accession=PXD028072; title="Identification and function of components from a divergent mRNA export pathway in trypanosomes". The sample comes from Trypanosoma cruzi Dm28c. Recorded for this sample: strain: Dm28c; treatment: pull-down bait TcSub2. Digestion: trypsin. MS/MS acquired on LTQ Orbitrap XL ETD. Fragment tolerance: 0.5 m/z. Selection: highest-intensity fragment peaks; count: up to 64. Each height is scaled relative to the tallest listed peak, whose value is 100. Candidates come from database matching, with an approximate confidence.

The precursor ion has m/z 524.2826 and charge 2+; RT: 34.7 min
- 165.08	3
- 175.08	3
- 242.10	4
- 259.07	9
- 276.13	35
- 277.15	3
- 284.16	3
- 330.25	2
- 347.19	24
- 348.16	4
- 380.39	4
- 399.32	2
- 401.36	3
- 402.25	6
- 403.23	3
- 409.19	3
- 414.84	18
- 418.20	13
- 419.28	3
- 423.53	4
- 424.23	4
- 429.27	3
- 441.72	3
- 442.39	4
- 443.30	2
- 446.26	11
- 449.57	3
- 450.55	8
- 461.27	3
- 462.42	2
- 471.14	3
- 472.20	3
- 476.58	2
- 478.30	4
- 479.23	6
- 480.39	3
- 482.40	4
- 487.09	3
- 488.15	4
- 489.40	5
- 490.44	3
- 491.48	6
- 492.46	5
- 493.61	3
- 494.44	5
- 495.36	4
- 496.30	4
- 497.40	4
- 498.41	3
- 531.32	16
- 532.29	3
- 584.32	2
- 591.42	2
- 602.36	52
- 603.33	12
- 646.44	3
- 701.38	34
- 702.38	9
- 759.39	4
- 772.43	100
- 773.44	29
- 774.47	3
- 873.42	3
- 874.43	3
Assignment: FQAVAEQVR
Chance of being right: 99%
Mods: none; Molecular formula: C46H74N14O14; Error: -0.2 ppm; Intensity explained: 68%; Organism: Trypanosoma cruzi; Stretches of unproven order: F1-Q2, Q7-V8
Peak assignments:
- 165.08	3 = ?
- 175.08	3 = y1
- 242.10	4 = ?
- 259.07	9 = b2-NH3
- 276.13	35 = b2
- 277.15	3 = ?
- 284.16	3 = ?
- 330.25	2 = b3-NH3
- 347.19	24 = b3
- 348.16	4 = ?
- 380.39	4 = ?
- 399.32	2 = ?
- 401.36	3 = ?
- 402.25	6 = y3
- 403.23	3 = ?
- 409.19	3 = ?
- 414.84	18 = ?
- 418.20	13 = a4
- 419.28	3 = ?
- 423.53	4 = ?
- 424.23	4 = ?
- 429.27	3 = b4-NH3
- 441.72	3 = ?
- 442.39	4 = ?
- 443.30	2 = ?
- 446.26	11 = b4
- 449.57	3 = ?
- 450.55	8 = ?
- 461.27	3 = ?
- 462.42	2 = ?
- 471.14	3 = ?
- 472.20	3 = ?
- 476.58	2 = ?
- 478.30	4 = ?
- 479.23	6 = ?
- 480.39	3 = ?
- 482.40	4 = ?
- 487.09	3 = ?
- 488.15	4 = ?
- 489.40	5 = ?
- 490.44	3 = ?
- 491.48	6 = ?
- 492.46	5 = ?
- 493.61	3 = ?
- 494.44	5 = ?
- 495.36	4 = ?
- 496.30	4 = ?
- 497.40	4 = ?
- 498.41	3 = ?
- 531.32	16 = y4
- 532.29	3 = y4 iso1
- 584.32	2 = y5-H2O
- 591.42	2 = ?
- 602.36	52 = y5
- 603.33	12 = y5 iso1
- 646.44	3 = b6
- 701.38	34 = y6
- 702.38	9 = y6 iso1
- 759.39	4 = ?
- 772.43	100 = y7
- 773.44	29 = y7 iso1
- 774.47	3 = ?
- 873.42	3 = b8
- 874.43	3 = ?